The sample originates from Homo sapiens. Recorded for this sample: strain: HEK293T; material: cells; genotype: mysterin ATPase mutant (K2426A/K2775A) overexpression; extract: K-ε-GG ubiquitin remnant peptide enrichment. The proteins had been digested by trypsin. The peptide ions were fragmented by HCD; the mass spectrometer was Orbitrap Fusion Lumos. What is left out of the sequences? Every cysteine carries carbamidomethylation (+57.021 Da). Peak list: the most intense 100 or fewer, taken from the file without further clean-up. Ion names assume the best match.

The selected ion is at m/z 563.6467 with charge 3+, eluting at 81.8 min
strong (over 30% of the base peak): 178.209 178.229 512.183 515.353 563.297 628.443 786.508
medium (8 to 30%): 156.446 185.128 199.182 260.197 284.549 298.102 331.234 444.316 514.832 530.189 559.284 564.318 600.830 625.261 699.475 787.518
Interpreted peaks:
185.13  AL internal
260.20  y(2)
298.10  b(3)-H2O
331.23  y(3)
444.32  y(4)
514.83  y(9)++
515.35  y(5)
530.19  b(5)-H2O
628.44  y(6)
699.48  y(7)
786.51  y(8)
787.52  y(8) M+1
Suggested sequence: EGEMTLK[GG]SALALAIK (99%)
Elemental formula: C73H129N19O24S; Explained intensity: 45%; Backbone bonds with an ion: 8 of 14; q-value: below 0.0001; Organism: Homo sapiens